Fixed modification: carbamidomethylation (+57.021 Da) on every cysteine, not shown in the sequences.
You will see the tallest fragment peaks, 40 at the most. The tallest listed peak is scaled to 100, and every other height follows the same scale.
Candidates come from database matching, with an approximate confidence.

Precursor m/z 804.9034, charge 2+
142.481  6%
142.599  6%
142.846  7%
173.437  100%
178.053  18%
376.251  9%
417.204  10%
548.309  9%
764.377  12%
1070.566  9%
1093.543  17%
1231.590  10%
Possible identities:
1. LSDSLDTLSEISSNK (0.60)
Identified fragments:
* 548.309 = y5
* 764.377 = y7
* 1093.543 = y10
* 417.204 = y4-H2O

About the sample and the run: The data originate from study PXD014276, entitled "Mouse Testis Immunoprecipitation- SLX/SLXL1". Taxon: Mus musculus. Recorded for this sample: material: testis lysate; treatment: SLX/SLXL1 antibody immunoprecipitation. Enzymatic digestion was performed using trypsin. How were the ions fragmented? By HCD.